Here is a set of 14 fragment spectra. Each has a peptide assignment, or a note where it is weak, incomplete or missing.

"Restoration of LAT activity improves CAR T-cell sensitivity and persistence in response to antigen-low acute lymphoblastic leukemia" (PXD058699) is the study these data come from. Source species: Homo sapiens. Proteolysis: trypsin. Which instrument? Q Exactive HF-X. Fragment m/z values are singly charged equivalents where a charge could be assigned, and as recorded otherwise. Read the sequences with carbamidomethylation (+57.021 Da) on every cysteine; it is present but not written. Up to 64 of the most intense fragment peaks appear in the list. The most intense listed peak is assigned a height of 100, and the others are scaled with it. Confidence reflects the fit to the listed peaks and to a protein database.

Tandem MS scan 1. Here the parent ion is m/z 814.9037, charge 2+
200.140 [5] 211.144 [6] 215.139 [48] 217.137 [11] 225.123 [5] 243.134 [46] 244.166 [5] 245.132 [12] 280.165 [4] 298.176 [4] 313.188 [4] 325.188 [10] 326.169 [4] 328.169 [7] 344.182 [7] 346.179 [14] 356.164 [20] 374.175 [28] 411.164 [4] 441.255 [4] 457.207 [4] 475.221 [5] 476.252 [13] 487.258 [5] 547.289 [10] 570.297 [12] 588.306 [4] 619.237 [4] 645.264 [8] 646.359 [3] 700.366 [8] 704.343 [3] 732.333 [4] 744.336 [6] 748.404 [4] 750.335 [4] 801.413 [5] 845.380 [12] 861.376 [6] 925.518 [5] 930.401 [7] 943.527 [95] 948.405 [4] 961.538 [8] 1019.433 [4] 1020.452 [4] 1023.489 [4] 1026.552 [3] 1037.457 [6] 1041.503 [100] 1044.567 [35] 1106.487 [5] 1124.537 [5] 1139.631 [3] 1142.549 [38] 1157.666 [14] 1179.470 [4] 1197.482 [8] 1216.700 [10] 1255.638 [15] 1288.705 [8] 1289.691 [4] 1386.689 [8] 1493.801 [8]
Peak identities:
244.166	y2 +PK
411.164	y3 +S[Phospho]
645.264	y5 +AY
744.336	y6 +V
845.380	y7 +T
1041.503	y9 +PV
1142.549	y10 +T
1255.638	y11 +L
243.134	b2 +EI
374.175	b3 +M
487.258	b4 +L
588.306	b5 +T
313.188	y3-H3PO4
476.252	y4-H3PO4
547.289	y5-H3PO4
646.359	y6-H3PO4
943.527	y9-H3PO4
1023.489	y9-H2O
1044.567	y10-H3PO4
1124.537	y10-H2O
1157.666	y11-H3PO4
1288.705	y12-H3PO4
225.123	b2-H2O
356.164	b3-H2O
570.297	b5-H2O
215.139	a2
346.179	a3
217.137	internal IM-CO
245.132	internal IM
280.165	internal TPV-H2O
298.176	internal TPV
Leading candidate: EIMLTPVTVAYS[Phospho]PK [confident]
Modified residues: phosphorylation on S12 | Intensity explained: 77% | Protein match: M-phase phosphoprotein 9 (MPHOSPH9, Q99550) | Position in protein: 973-986 | Precursor neutral mass: 1627.793 Da | Order not shown by the fragments: E1-I2, P6-V7, A10-Y11, P13-K14

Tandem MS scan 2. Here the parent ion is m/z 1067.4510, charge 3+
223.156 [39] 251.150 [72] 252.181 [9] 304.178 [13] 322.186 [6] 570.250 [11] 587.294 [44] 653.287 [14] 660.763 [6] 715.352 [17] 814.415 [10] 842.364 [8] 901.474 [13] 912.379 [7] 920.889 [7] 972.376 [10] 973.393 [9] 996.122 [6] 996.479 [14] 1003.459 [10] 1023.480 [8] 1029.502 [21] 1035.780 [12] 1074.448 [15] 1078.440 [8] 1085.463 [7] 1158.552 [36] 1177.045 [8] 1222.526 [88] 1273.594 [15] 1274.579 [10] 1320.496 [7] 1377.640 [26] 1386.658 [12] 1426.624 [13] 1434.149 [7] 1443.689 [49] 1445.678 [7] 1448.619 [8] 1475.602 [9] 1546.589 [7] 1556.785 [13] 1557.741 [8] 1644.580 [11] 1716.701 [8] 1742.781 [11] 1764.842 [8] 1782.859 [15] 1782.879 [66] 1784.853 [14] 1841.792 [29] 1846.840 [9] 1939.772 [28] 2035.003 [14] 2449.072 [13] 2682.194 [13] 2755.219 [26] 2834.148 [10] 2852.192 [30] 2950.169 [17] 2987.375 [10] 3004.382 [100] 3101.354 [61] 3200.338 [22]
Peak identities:
587.294	y4
715.352	y5 +Q
814.415	y6 +V
1029.502	y8 +QS
1158.552	y9 +E
1273.594	y10 +D
1386.658	y11 +L
1443.689	y12 +G
1556.785	y13 +L
1782.859	y15 +PE
2950.169	y24
1475.602	y24^2+
251.150	b2 +HL
322.186	b3 +A
653.287	b6 +SED
1644.580	b13
1764.842	y15-H2O
2852.192	y24-H3PO4
1426.624	y24-H3PO4^2+
304.178	b3-H2O
972.376	b8-H2O
973.393	b8-NH3
570.250	b10-H3PO4^2+
1320.496	b11-H3PO4
660.763	b11-H3PO4^2+
1546.589	b13-H3PO4
1716.701	b15-H3PO4
223.156	a2
3200.338	p
Leading candidate: HLASEDT[Phospho]RCST[Phospho]PELGLDEQSVQPWER [tentative] / HLASEDTRCS[Phospho]T[Phospho]PELGLDEQSVQPWER [tentative]
Localization is not certain.
Protein match: KAT8 regulatory NSL complex subunit 1 (KANSL1, Q7Z3B3) | Position in protein: 1012-1037 | Precursor neutral mass: 3199.331 Da

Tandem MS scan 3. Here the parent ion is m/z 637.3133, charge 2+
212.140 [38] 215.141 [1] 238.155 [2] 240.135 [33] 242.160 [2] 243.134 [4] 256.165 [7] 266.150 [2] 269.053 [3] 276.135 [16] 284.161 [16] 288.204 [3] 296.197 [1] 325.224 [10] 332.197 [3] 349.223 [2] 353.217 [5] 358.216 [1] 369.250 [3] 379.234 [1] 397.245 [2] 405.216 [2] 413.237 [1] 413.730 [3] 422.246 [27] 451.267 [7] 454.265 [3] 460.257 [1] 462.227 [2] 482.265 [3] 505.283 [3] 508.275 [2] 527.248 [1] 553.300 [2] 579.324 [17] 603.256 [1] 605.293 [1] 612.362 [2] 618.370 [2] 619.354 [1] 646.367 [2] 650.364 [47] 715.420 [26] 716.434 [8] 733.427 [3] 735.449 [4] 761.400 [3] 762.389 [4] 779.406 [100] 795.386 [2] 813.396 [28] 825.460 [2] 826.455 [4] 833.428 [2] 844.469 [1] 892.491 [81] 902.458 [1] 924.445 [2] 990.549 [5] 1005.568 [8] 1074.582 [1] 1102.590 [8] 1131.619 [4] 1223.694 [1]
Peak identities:
288.204	y2 +LR
451.267	y3 +Y
579.324	y4 +Q
650.364	y5 +A
779.406	y6 +E
892.491	y7 +I
1005.568	y8 +I
269.053	b2 +TS[Phospho]
761.400	y6-H2O
284.161	b3-H3PO4
397.245	b4-H3PO4
215.141	internal IE-CO
243.134	internal IE
405.216	internal QYL
Leading candidate: TS[Phospho]IIEAQYLR [leaning] / T[Phospho]SIIEAQYLR [doubtful]
Localization is not certain.
Protein match: Protein RRP5 homolog (PDCD11, Q14690) | Position in protein: 437-446 | Precursor neutral mass: 1272.612 Da

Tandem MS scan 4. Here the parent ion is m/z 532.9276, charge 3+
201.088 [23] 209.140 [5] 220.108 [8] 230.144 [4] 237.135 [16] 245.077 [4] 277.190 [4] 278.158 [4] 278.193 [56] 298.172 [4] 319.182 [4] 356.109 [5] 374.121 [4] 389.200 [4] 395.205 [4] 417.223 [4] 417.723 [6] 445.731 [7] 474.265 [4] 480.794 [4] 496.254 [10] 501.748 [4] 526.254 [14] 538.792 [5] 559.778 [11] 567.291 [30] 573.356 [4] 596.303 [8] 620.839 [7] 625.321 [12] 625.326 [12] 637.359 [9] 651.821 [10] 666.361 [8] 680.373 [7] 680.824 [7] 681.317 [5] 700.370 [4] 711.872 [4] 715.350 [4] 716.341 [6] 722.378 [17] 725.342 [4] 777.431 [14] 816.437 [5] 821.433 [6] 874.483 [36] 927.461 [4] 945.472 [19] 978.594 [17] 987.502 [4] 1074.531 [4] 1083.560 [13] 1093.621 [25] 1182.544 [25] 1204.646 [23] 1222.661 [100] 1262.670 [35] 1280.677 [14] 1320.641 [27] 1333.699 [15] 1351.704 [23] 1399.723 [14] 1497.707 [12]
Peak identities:
395.205	y3 +GYR
496.254	y4 +T
567.291	y5 +A
680.373	y6 +L
777.431	y7 +P
874.483	y8 +P
680.824	y11^2+ +YRS[Phospho]
1497.707	y12 +H
237.135	b2 +VH
1262.670	y11-H3PO4
1399.723	y12-H3PO4
700.370	y12-H3PO4^2+
625.321	b5-H3PO4
722.378	b6-H3PO4
209.140	a2
Leading candidate: VHYRS[Phospho]PPLATGYR [confident]
Modified residues: phosphorylation on S5 | Intensity explained: 28% | Protein match: Probable RNA-binding protein 23 (RBM23, Q86U06) | Position in protein: 124-136 | Precursor neutral mass: 1595.761 Da | Order not shown by the fragments: Y3-S5, G11-R13

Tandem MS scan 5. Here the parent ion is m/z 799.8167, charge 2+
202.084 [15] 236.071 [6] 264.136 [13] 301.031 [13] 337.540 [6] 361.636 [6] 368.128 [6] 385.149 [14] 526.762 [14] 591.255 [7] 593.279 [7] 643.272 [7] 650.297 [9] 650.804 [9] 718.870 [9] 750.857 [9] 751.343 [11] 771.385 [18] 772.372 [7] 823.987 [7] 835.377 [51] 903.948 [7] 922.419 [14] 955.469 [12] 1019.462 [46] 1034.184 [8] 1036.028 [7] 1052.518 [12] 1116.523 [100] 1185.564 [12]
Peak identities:
835.377	y7
922.419	y8 +S
1019.462	y9 +P
1116.523	y10 +P
202.084	b2 +NS
771.385	y7-CH4SO
955.469	y9-CH4SO
1052.518	y10-CH4SO
593.279	y11-H3PO4^2+
650.297	y12-H3PO4^2+
385.149	b4-H3PO4
650.804	y12-H3PO4^2+ isotope
Leading candidate: NSNS[Phospho]PPSPSSM[Oxidation]NQR [fairly confident]
Modified residues: phosphorylation on S4 and oxidation on M11 | Intensity explained: 67% | Protein match: Interferon regulatory factor 2-binding protein 2 (IRF2BP2, Q7Z5L9) | Position in protein: 454-467 | Precursor neutral mass: 1597.619 Da | Order not shown by the fragments: N1-S2, N3-S4, P8-R14

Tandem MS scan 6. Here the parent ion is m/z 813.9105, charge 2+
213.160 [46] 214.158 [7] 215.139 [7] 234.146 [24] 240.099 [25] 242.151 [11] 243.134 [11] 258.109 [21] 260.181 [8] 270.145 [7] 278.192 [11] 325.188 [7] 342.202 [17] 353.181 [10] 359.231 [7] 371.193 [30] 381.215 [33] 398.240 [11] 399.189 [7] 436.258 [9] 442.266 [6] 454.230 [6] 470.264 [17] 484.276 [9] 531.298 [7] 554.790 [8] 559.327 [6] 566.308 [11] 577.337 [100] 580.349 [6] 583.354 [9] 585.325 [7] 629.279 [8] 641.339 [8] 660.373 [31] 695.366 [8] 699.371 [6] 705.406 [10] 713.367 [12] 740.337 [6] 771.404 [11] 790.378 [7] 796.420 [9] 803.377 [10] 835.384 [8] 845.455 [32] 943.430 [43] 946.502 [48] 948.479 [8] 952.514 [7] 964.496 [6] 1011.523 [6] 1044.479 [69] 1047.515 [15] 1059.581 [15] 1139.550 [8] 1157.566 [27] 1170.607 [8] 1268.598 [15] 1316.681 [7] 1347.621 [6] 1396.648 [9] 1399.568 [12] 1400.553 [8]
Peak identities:
234.146	y2 +SK
381.215	y3 +F
577.337	y5 +PV
943.430	y8 +GQT[Phospho]
1044.479	y9 +T
1157.566	y10 +L
213.160	b2 +VL
342.202	b3 +E
470.264	b4 +Q
559.327	y5-H2O
660.373	y6-H3PO4
740.337	y6-H2O
845.455	y8-H3PO4
946.502	y9-H3PO4
1059.581	y10-H3PO4
1139.550	y10-H2O
1268.598	y11-NH3
1316.681	y12-H3PO4
1396.648	y12-H2O
952.514	b9-H3PO4
442.266	a4
214.158	internal QL-CO
215.139	internal LT
240.099	internal EQ-H2O
242.151	internal QL
243.134	internal LE
258.109	internal EQ
353.181	internal LEQ-H2O
371.193	internal LEQ
484.276	internal LEQL
Leading candidate: VLEQLTGQT[Phospho]PVFSK [confident]
Modified residues: phosphorylation on T9 | Intensity explained: 71% | Protein match: Large ribosomal subunit protein uL5 (RPL11, P62913) | Position in protein: 39-52 | Precursor neutral mass: 1625.806 Da | Order not shown by the fragments: V1-L2, G7-T9, P10-V11, S13-K14

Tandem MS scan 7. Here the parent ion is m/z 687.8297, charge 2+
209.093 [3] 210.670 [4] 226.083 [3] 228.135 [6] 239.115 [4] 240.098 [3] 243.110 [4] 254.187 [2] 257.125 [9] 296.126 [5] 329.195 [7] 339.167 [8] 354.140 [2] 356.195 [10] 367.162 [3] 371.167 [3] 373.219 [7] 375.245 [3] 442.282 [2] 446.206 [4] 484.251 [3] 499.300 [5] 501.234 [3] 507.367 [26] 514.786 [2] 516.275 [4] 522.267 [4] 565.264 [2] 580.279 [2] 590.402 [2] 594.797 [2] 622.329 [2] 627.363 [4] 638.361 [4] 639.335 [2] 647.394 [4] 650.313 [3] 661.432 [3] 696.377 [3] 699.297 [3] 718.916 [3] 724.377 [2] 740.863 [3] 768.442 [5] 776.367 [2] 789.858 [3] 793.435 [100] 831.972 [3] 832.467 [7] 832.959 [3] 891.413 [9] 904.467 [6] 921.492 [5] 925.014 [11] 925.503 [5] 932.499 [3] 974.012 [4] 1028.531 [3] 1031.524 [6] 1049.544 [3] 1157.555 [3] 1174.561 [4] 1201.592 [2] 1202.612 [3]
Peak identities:
329.195	y3 +GPR
442.282	y4 +L
499.300	y5 +G
627.363	y6 +Q
891.413	y8 +PS[Phospho]
446.206	y8^2+
228.135	b2 +LN
356.195	b3 +Q
484.251	b4 +Q
696.377	y7-H3PO4
793.435	y8-H3PO4
921.492	y9-H3PO4
501.234	y9-H2O^2+
1049.544	y10-H3PO4
565.264	y10-H2O^2+
339.167	b3-NH3
243.110	internal NQ
257.125	internal QQ
371.167	internal NQQ
Leading candidate: LNQQPS[Phospho]QGLGPR [confident]
Modified residues: phosphorylation on S6 | Intensity explained: 51% | Protein match: Guanine nucleotide-binding protein-like 1 (GNL1, P36915) | Position in protein: 63-74 | Precursor neutral mass: 1373.645 Da | Order not shown by the fragments: L1-N2, P5-S6, G10-R12

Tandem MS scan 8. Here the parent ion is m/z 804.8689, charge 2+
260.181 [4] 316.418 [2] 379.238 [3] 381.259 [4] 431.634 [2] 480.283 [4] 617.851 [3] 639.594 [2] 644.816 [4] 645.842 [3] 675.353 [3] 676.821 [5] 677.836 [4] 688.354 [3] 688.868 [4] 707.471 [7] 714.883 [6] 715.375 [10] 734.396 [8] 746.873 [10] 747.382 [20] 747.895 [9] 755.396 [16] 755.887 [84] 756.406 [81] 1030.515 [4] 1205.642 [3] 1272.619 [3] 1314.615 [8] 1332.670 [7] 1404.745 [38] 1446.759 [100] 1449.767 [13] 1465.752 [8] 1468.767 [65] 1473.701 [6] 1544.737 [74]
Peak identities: no ion series assigned
Leading candidate: unknown
Precursor neutral mass: 1607.723 Da

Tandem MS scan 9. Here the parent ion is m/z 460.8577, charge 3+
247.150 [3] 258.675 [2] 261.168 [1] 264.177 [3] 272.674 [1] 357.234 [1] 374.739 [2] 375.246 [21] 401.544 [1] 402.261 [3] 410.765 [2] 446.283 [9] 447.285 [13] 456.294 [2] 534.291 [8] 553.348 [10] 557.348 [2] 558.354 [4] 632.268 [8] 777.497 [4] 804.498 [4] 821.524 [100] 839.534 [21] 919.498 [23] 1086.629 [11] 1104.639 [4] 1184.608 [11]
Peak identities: no ion series assigned
Leading candidate: no confident match
Precursor neutral mass: 1379.551 Da

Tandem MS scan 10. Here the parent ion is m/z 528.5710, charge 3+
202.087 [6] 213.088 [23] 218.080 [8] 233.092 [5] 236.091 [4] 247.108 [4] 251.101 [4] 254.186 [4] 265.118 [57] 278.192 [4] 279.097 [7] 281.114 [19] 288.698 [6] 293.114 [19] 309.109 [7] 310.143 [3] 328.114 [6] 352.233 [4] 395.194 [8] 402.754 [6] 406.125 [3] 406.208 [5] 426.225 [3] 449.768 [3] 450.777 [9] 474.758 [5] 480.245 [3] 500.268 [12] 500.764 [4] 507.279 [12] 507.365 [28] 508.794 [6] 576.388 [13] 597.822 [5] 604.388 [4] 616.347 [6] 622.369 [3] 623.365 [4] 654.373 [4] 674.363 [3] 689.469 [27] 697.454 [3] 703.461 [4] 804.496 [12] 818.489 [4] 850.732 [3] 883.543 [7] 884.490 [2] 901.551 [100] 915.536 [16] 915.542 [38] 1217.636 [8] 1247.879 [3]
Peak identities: no ion series assigned
Leading candidate: no confident match
Precursor neutral mass: 1582.691 Da

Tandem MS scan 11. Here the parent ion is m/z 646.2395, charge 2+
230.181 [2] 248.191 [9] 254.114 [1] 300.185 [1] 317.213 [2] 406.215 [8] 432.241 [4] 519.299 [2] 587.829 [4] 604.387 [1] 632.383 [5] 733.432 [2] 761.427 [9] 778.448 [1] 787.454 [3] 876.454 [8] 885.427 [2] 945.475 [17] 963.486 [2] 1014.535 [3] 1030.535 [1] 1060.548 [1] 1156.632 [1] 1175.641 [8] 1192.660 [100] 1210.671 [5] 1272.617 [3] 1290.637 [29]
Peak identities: no ion series assigned
Leading candidate: no reliable match
Precursor neutral mass: 1290.464 Da

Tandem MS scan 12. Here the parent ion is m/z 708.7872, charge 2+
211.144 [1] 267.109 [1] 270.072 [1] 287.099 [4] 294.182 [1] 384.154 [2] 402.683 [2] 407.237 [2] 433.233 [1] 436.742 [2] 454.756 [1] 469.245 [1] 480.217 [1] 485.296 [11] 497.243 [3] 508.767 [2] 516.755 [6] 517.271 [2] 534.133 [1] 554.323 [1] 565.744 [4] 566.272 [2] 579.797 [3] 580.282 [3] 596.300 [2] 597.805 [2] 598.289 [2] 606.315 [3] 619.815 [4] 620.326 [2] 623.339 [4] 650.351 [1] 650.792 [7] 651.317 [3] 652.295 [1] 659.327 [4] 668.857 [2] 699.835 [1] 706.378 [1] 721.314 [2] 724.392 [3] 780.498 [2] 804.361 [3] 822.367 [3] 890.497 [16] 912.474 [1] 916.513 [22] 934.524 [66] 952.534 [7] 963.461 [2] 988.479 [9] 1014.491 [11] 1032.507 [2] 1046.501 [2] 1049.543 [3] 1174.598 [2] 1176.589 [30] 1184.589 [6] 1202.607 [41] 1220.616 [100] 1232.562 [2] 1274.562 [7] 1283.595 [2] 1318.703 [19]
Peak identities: no ion series assigned
Leading candidate: no peptide assigned
Precursor neutral mass: 1415.560 Da

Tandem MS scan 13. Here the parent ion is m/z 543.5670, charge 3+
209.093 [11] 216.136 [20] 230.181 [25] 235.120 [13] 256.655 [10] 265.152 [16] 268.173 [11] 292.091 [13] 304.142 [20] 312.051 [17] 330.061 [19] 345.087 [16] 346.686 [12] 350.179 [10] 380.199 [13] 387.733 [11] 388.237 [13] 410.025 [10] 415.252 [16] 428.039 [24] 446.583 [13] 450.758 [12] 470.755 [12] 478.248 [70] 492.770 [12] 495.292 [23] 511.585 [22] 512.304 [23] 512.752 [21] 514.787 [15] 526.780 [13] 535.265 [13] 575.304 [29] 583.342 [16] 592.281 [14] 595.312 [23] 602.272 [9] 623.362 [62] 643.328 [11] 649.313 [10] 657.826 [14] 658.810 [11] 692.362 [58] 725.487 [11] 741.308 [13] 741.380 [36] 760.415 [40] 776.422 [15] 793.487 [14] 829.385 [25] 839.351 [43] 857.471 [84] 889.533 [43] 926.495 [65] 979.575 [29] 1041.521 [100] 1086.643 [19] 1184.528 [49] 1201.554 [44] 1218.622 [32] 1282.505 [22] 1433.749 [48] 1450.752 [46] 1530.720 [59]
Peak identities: no ion series assigned
Leading candidate: not identified
Precursor neutral mass: 1627.679 Da

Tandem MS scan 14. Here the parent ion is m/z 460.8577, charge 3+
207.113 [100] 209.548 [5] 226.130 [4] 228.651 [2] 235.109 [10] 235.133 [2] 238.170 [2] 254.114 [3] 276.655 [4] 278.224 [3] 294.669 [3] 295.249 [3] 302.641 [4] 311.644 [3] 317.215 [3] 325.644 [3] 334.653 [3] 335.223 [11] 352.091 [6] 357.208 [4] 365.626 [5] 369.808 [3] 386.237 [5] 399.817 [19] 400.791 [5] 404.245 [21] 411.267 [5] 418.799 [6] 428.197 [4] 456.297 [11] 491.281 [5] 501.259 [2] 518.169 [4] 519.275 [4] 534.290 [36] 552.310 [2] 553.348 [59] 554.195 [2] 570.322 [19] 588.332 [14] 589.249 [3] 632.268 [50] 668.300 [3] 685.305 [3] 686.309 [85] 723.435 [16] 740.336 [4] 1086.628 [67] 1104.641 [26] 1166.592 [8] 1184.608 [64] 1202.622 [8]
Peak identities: no ion series assigned
Leading candidate: no peptide assigned
Precursor neutral mass: 1379.551 Da